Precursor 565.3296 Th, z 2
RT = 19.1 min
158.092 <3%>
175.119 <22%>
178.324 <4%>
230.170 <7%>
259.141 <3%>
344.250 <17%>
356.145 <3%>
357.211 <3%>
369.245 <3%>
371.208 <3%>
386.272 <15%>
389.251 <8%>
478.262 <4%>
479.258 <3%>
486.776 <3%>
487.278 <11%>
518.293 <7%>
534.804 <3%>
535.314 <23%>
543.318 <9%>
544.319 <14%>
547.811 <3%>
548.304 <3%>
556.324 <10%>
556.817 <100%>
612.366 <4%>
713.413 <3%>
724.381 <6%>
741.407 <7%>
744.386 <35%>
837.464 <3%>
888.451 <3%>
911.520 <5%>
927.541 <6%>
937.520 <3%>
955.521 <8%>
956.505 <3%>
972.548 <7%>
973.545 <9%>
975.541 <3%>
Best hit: [TMT6plex]-RPEEITR (0.95)
Calculated mass: 1128.6454 Da; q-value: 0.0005; Source protein: Mucin-5AC (MUC5AC, P98088); Protein's organism: Homo sapiens
Peak annotations:
158.092 <3%> "y1-NH3"
175.119 <22%> "y1"
178.324 <4%> "unassigned"
230.170 <7%> "intact tag"
259.141 <3%> "y2-NH3"
344.250 <17%> "unassigned"
356.145 <3%> "internal-PEE"
357.211 <3%> "unassigned"
369.245 <3%> "unassigned"
371.208 <3%> "b4²⁺"
386.272 <15%> "b1"
389.251 <8%> "y3"
478.262 <4%> "unassigned"
479.258 <3%> "unassigned"
486.776 <3%> "unassigned"
487.278 <11%> "unassigned"
518.293 <7%> "y4"
534.804 <3%> "unassigned"
535.314 <23%> "unassigned"
543.318 <9%> "unassigned"
544.319 <14%> "unassigned"
547.811 <3%> "unassigned"
548.304 <3%> "unassigned"
556.324 <10%> "precursor-H2O²⁺"
556.817 <100%> "precursor-NH3²⁺"
612.366 <4%> "b3"
713.413 <3%> "a4"
724.381 <6%> "b4-NH3"
741.407 <7%> "b4"
744.386 <35%> "y6"
837.464 <3%> "b5-NH3"
888.451 <3%> "unassigned"
911.520 <5%> "unassigned"
927.541 <6%> "unassigned"
937.520 <3%> "b6-H2O"
955.521 <8%> "unassigned"
956.505 <3%> "unassigned"
972.548 <7%> "unassigned"
973.545 <9%> "unassigned"
975.541 <3%> "unassigned"

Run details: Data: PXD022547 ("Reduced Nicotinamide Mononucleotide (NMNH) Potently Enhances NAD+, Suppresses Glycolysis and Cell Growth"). The sample was prepared from Homo sapiens. Sample details: material: cultured cells. The protease here was trypsin. Run on Orbitrap Fusion Lumos, fragmented with HCD.